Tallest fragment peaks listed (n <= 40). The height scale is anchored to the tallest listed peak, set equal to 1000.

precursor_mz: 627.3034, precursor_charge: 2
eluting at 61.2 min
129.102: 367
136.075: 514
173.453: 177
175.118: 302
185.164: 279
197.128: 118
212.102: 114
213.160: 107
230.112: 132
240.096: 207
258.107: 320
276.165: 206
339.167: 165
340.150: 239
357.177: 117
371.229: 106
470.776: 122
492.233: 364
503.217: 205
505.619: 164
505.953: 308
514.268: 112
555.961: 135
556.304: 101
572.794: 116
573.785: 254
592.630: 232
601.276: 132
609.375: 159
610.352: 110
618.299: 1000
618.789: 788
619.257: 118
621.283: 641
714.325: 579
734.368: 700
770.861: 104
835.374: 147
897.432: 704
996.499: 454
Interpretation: QEVYLESETR (confidence 99%)
Molecular formula: C53H84N14O21; Calculated mass: 1252.5935 Da; Bond coverage: 7 of 9; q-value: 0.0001; Stretches of unproven order: Q1-E2, S7-E8
Ion assignments:
129.102: 367 ?
136.075: 514 imm Y
173.453: 177 ?
175.118: 302 y1
185.164: 279 ?
197.128: 118 ?
212.102: 114 ?
213.160: 107 ?
230.112: 132 a2
240.096: 207 b2-H2O
258.107: 320 b2
276.165: 206 y2
339.167: 165 b3-H2O
340.150: 239 b3-NH3
357.177: 117 b3
371.229: 106 ?
470.776: 122 ?
492.233: 364 y4
503.217: 205 b4-NH3
505.619: 164 ?
505.953: 308 ?
514.268: 112 ?
555.961: 135 ?
556.304: 101 ?
572.794: 116 ?
573.785: 254 ?
592.630: 232 ?
601.276: 132 ?
609.375: 159 ?
610.352: 110 ?
618.299: 1000 parent-H2O 2+
618.789: 788 parent-NH3 2+
619.257: 118 ?
621.283: 641 y5
714.325: 579 ?
734.368: 700 y6
770.861: 104 ?
835.374: 147 ?
897.432: 704 y7
996.499: 454 y8

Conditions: Experimental condition: material: cell lysate; treatment: vehicle (DMSO); time: 4 h. Proteolysis: trypsin. The instrument was Orbitrap Fusion.